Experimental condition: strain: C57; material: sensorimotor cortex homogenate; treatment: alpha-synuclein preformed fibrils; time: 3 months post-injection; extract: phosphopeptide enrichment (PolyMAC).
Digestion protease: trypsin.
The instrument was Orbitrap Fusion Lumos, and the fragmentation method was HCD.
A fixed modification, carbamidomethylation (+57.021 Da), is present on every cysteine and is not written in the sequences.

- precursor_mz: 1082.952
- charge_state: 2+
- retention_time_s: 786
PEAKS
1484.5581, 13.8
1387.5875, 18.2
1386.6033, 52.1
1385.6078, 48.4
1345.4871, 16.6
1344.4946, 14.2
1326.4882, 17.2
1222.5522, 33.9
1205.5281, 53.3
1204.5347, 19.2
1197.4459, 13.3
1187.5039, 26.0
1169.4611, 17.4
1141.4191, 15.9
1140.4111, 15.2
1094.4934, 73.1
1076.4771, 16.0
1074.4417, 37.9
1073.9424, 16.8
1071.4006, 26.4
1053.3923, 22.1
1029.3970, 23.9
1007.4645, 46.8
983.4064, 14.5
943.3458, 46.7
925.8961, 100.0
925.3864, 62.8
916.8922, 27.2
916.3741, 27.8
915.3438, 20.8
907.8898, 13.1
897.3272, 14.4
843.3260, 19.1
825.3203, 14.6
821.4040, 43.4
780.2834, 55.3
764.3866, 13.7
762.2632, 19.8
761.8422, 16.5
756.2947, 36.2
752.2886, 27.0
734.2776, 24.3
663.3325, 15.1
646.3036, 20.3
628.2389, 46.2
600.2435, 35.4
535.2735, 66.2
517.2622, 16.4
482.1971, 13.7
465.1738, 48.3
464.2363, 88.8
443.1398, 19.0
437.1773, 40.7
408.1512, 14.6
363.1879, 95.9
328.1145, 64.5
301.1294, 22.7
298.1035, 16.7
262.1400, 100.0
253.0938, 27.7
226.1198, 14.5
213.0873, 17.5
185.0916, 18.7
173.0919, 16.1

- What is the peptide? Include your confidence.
  * EADPDDHYQSGEGTQATTDK: firm

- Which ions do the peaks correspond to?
  y2 +DK 262.1400 | y3 +T 363.1879 | y4 +T 464.2363 | y5 +A 535.2735 | y6 +Q 663.3325 | y7 +T 764.3866 | y8 +G 821.4040 | y10 +GE 1007.4645 | y11 +S 1094.4934 | y12 +Q 1222.5522 | y13 +Y 1385.6078 | y14^2+ +H 761.8422 | y17^2+ +PDD 925.3864 | b7 780.2834 | b8 +Y 943.3458 | b9 +Q 1071.4006 | b12 +SGE 1344.4946 | y5-H2O 517.2622 | y6-NH3 646.3036 | y11-H2O 1076.4771 | y12-H2O 1204.5347 | y12-NH3 1205.5281 | y17-NH3^2+ 916.8922 | b3-H2O 298.1035 | b7-H2O 762.2632 | b9-H2O 1053.3923 | b10-H2O 1140.4111 | b10-NH3 1141.4191 | b11-H2O 1197.4459 | b12-H2O 1326.4882 | b14-H2O 1484.5581 | a2 173.0919 | a7 752.2886 | a8 915.3438 | precursor-H2O^2+ 1073.9424 | precursor-NH3^2+ 1074.4417 | internal DP-CO 185.0916 | internal DP 213.0873 | internal DH 253.0938 | internal HY 301.1294 | internal DPD 328.1145 | internal DPDD 443.1398 | internal PDDH 465.1738 | internal PDDHY 628.2389 | internal PDDHYQ 756.2947 | y17^2+ M+1 925.8961 | b12 M+1 1345.4871 | y13 M+1 1386.6033

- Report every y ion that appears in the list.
  y2, y3, y4, y5, y6, y7, y8, y10, y11, y12, y13, y14 and y17.